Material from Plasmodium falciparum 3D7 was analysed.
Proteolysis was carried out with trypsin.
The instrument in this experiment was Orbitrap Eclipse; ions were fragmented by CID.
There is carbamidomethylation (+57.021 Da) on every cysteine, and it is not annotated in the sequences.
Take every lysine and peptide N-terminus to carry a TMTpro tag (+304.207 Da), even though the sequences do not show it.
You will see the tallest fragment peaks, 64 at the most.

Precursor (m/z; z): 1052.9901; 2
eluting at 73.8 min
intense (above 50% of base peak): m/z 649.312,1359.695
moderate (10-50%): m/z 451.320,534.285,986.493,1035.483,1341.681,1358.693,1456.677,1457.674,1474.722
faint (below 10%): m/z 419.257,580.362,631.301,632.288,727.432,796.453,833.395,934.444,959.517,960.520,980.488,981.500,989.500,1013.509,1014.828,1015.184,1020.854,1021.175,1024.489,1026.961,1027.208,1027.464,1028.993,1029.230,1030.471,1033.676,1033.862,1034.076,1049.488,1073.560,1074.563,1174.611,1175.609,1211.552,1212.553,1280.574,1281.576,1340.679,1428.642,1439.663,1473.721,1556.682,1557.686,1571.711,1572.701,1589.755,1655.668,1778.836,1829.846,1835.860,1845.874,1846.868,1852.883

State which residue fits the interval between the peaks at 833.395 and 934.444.
The gap is 101.049, which matches threonine (T), residue mass 101.048.

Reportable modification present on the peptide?
The answer is yes: phosphorylation on S9.

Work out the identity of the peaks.
451.320: y1 +K
580.362: y2 +E
727.432: y3 +F
1456.677: y9
419.257: b1 +N
534.285: b2 +D
649.312: b3 +D
833.395: b5 +PS
934.444: b6 +T
1211.552: b8 +NY
796.453: y4-H3PO4
959.517: y5-H3PO4
1073.560: y6-H3PO4
1174.611: y7-H3PO4
1358.693: y9-H3PO4
1473.721: y10-H3PO4
631.301: b3-H2O
632.288: b3-NH3
1030.471: b7-H2O
1280.574: b9-H3PO4
1556.682: b11-H3PO4
960.520: y5-H3PO4 M+1
1074.563: y6-H3PO4 M+1

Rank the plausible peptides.
NDDPSTNYS(ph)FEK
Match probability: 99%

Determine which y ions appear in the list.
y1, y2, y3 and y9.

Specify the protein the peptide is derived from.
Uncharacterized protein (PF3D7_1206300, A0A143ZZM5), residues 2653 to 2664.

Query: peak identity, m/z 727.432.
For m/z 727.432, the assignment is y3: the last 3 residues (FEK), charge 1+.